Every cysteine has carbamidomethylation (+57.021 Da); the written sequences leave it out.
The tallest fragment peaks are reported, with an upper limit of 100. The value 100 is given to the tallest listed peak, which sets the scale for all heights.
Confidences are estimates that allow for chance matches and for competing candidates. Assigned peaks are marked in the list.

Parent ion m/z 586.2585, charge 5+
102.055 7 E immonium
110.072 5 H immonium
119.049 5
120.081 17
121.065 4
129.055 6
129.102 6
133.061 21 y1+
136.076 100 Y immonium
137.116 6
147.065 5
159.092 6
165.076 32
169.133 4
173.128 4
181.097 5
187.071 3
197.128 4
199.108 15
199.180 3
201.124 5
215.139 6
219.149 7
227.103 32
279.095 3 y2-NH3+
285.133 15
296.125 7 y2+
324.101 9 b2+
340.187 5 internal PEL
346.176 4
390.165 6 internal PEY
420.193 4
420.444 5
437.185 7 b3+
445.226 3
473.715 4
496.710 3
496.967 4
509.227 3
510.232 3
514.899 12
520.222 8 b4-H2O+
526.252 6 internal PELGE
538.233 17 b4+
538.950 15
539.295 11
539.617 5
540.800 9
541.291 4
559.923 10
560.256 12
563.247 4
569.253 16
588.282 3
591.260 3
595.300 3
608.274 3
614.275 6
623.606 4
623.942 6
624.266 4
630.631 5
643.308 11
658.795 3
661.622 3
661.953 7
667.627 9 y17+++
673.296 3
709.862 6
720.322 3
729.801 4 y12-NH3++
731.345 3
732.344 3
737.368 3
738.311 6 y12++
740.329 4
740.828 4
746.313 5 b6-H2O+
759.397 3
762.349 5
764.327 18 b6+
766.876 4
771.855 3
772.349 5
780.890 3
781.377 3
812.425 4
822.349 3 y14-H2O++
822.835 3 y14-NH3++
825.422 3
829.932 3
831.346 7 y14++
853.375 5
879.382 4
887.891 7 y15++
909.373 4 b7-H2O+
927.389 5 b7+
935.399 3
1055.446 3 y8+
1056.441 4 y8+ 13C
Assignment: YCLTPEYPELGEPAHN[Deamidated]HHAHNYYN - fair, 70% / YCLTPEYPELGEPAHNHHAHN[Deamidated]YYN - speculative, 30%
The doubt is over which residue is modified.

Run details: The sample material stems from Homo sapiens. Sample conditions: material: prostate tissue, FFPE radical prostatectomy; extract: whole cell protein extract, FASP digest; method: super-SILAC spike-in, SAX fractionation, Q Exactive. Fragmentation = HCD.